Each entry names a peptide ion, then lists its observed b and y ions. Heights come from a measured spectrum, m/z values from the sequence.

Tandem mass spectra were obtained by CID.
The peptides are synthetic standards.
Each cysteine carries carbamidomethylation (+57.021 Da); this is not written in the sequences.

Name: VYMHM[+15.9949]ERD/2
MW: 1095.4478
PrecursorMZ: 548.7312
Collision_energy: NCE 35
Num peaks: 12
263.139 16 b2+
290.146 25 y2+
352.145 2 y5++
417.665 100 y6++
419.188 28 y3+
482.212 53 b7++
499.197 91 y7++
531.238 30 b4+
566.224 2 y4+
678.274 15 b5+
807.316 16 b6+
834.323 45 y6+

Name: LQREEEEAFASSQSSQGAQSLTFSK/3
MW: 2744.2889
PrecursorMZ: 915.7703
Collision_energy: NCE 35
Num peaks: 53
381.213 15 y3+
398.251 2 b3+
405.721 1 y7++
482.261 37 y4+
493.233 2 b8++
527.294 2 b4+
533.780 2 y10++
566.767 3 b9++
577.296 3 y11++
595.345 11 y5+
602.286 9 b10++
620.812 3 y12++
645.802 8 b11++
656.336 3 b5+
682.377 37 y6+
684.841 5 y13++
689.318 2 b12++
728.357 8 y14++
753.347 22 b13++
771.873 12 y15++
785.379 6 b6+
796.863 30 b14++
807.392 12 y16++
810.436 26 y7+
840.379 14 b15++
881.473 24 y8+
904.408 57 b16++
932.919 8 b17++
938.494 66 y9+
968.438 25 b18++
980.966 1 y19++
985.458 15 b8+
1032.467 48 b19++
1045.487 2 y20++
1066.553 21 y10+
1075.983 16 b20++
1110.009 3 y21++
1132.527 100 b9+
1153.585 30 y11+
1174.530 25 y22++
1183.049 50 b22++
1203.564 19 b10+
1240.617 29 y12+
1252.580 2 y23++
1256.583 56 b23++
1290.596 14 b11+
1300.099 18 b24++
1368.675 6 y13+
1377.628 5 b12+
1455.707 5 y14+
1505.687 4 b13+
1542.740 4 y15+
1592.719 1 b14+

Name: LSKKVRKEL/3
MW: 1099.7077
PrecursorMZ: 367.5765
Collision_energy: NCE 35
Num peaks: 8
201.123 3 b2+
386.756 5 y6++
420.793 5 b7++
450.803 23 y7++
485.314 11 b8++
494.319 100 y8++
644.409 1 y5+
772.504 2 y6+

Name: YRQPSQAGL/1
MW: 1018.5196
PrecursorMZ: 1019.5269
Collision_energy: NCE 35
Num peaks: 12
320.172 40 b2+
388.219 5 y4+
448.230 55 b3+
475.251 3 y5+
545.283 3 b4+
572.304 100 y6+
632.315 24 b5+
700.362 29 y7+
760.374 39 b6+
831.411 24 b7+
856.464 13 y8+
888.432 45 b8+

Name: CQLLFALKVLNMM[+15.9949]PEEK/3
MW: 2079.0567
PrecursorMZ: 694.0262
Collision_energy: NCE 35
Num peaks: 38
276.155 5 y2+
289.096 15 b2+
390.667 2 y6++
402.181 21 b3+
405.198 9 y3+
447.688 2 y7++
487.778 3 b8++
502.251 15 y4+
504.230 2 y8++
515.265 7 b4+
537.312 4 b9++
553.765 2 y9++
593.854 12 b10++
617.812 2 y10++
649.286 21 y5+
650.876 17 b11++
662.333 4 b5+
674.354 7 y11++
709.873 22 y12++
716.396 18 b12++
733.370 9 b6+
780.327 7 y6+
783.407 84 y13++
789.914 8 b13++
839.949 79 y14++
846.454 19 b7+
894.370 25 y7+
896.491 100 y15++
902.962 3 b15++
960.520 3 y16++
967.483 5 b16++
974.549 1 b8+
1007.454 11 y8+
1073.618 3 b9+
1106.522 7 y9+
1186.702 3 b10+
1300.745 1 b11+
1347.701 1 y11+

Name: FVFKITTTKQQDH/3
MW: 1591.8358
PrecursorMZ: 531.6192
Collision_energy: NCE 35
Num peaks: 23
156.077 3 y1+
247.144 8 b2+
271.104 2 y2+
328.162 2 y5++
378.685 2 y6++
394.213 1 b3+
399.162 1 y3+
429.209 5 y7++
479.733 3 y8++
522.307 4 b4+
536.275 4 y9++
600.323 11 y10++
635.392 2 b5+
655.316 6 y5+
673.857 100 y11++
719.390 20 b12++
723.391 8 y12++
736.439 1 b6+
756.363 3 y6+
857.411 2 y7+
938.535 1 b8+
958.459 4 y8+
1071.543 3 y9+

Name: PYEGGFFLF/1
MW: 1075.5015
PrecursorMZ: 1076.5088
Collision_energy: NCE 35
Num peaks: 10
390.166 11 b3+
447.187 5 b4+
504.209 4 b5+
573.307 4 y4+
651.277 42 b6+
687.350 11 y6+
798.346 49 b7+
816.393 67 y7+
911.430 100 b8+
979.456 7 y8+

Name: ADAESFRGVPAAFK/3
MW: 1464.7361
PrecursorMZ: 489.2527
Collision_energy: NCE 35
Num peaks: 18
187.071 10 b2+
258.108 4 b3+
267.158 7 y5++
387.151 2 b4+
389.180 2 b7++
423.253 1 y8++
436.255 1 y4+
467.225 19 b9++
474.183 1 b5+
496.787 4 y9++
533.308 29 y5+
540.303 17 y10++
604.825 21 y11++
632.377 2 y6+
640.343 100 y12++
689.398 3 y7+
697.857 9 y13++
933.442 2 b9+

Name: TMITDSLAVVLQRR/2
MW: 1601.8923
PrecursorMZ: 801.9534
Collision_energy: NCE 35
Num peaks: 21
331.220 1 y2+
346.180 1 b3+
421.272 2 y7++
477.814 2 y8++
521.330 100 y9++
572.363 3 y4+
578.844 4 y10++
629.367 4 y11++
649.286 2 b6+
671.431 5 y5+
685.909 4 y12++
751.430 3 y13++
762.370 5 b7+
770.500 14 y6+
833.407 1 b8+
841.537 2 y7+
932.476 2 b9+
1031.544 2 b10+
1041.653 2 y9+
1257.727 1 y11+
1428.788 7 b13+

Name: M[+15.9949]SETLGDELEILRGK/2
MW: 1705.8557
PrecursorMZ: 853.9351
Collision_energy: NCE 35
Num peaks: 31
360.235 13 y3+
364.117 8 b3+
465.165 7 b4+
473.319 25 y4+
479.290 2 y8++
565.314 3 y10++
578.249 6 b5+
586.404 39 y5+
621.856 6 y11++
635.271 3 b6+
672.380 20 y12++
715.446 27 y6+
736.901 15 y13++
750.297 15 b7+
752.372 6 b13++
780.417 16 y14++
828.530 29 y7+
879.340 4 b8+
957.573 65 y8+
992.424 6 b9+
1072.600 19 y9+
1121.467 11 b10+
1129.621 100 y10+
1234.551 6 b11+
1242.705 28 y11+
1343.753 19 y12+
1347.635 4 b12+
1472.796 4 y13+
1503.736 9 b13+
1559.828 2 y14+
1560.757 3 b14+

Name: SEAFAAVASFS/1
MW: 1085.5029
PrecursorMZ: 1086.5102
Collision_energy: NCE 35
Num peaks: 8
506.225 3 b5+
577.262 8 b6+
581.293 3 y6+
676.330 33 b7+
747.367 46 b8+
799.398 5 y8+
834.399 49 b9+
981.468 100 b10+

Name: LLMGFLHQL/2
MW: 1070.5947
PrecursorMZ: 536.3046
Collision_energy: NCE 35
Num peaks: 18
227.175 37 b2+
260.160 2 y2+
329.190 1 y5++
358.216 6 b3+
397.219 13 y3+
415.237 4 b4+
423.221 38 y7++
470.757 9 b8++
479.763 8 y8++
510.303 22 y4+
562.306 10 b5+
657.372 10 y5+
675.390 7 b6+
714.393 48 y6+
812.449 6 b7+
845.434 100 y7+
940.507 2 b8+
958.518 3 y8+